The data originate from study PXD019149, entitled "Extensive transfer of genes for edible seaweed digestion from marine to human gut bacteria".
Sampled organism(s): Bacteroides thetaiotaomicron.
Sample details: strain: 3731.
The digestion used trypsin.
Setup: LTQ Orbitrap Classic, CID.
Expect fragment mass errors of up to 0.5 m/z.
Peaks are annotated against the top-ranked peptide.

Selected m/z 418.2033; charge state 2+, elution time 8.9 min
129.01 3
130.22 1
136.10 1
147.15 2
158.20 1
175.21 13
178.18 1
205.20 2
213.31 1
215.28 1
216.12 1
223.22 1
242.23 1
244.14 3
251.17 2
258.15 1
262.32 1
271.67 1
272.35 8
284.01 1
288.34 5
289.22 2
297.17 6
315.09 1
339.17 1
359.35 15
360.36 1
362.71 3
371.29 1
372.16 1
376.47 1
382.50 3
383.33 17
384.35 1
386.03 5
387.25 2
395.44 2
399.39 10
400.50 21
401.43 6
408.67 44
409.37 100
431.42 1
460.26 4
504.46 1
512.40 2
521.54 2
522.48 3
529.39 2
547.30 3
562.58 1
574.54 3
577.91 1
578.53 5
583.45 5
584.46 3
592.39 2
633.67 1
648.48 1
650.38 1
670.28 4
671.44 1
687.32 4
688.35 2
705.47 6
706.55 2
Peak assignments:
175.21,y1+
272.35,y2+
359.35,y3+
522.48,y4+
297.17,b3-NH3+
460.26,b4-NH3+
547.30,b5-NH3+
409.37,precursor-H2O++
360.36,y3+ isotope
Top hit: QGQYSPR
Match confidence: strong
Mods: none; Intensity explained: 43%; Backbone bonds with an ion: 4 of 6; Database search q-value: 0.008